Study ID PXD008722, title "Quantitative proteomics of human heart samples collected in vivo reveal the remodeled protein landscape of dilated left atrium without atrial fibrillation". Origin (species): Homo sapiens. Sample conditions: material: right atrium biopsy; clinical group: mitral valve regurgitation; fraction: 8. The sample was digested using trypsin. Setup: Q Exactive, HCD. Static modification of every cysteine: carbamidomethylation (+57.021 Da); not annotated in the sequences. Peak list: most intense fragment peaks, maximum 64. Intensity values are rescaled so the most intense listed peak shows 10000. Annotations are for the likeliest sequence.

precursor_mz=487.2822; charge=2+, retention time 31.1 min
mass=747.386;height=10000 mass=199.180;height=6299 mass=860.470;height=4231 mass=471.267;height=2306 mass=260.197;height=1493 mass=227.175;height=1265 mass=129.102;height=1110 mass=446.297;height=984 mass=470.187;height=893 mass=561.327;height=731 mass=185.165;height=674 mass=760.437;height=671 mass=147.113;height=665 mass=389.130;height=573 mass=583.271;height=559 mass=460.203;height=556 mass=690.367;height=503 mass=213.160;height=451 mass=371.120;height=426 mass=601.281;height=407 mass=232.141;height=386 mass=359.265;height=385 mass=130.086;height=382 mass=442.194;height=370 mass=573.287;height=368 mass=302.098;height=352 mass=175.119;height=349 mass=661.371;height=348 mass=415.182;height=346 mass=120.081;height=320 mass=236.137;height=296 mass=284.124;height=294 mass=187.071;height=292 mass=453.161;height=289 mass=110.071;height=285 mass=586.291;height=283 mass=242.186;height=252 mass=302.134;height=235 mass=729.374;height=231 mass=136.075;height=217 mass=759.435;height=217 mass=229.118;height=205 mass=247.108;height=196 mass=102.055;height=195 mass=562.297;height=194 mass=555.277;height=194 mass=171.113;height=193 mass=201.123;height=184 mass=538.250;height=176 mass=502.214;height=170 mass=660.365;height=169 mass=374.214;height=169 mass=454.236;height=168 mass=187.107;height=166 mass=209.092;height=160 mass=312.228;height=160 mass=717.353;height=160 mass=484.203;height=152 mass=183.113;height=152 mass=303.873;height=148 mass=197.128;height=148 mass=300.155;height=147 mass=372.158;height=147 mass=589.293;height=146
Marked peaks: E immonium = 102.055, y1-H2O = 129.102, y1-NH3 = 130.086, y1 = 147.113, LG internal = 171.113, VL-CO internal = 185.165, GE internal = 187.071, SV internal = 187.107, a2 = 199.180, VL internal = 213.160, b2 = 227.175, y2-H2O = 242.186, y2 = 260.197, DSV-H2O internal = 284.124, LGE internal = 300.155, GED internal = 302.098, DSV internal = 302.134, y3 = 359.265, GEDS internal = 389.130, LGED internal = 415.182, y4 = 446.297, y5 = 561.327, y6 = 690.367, y7-H2O = 729.374, y7 = 747.386, y8 = 860.470
Best match: ILGEDSVLK [0.99]
Modifications: none
Calculated monoisotopic mass: 972.5492 Da
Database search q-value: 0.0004
Protein match: ATP-binding cassette sub-family D member 2 (ABCD2, Q9UBJ2)
Position in protein: 723-731
Observed mass: 972.550 Da
Residues the ladder does not order: none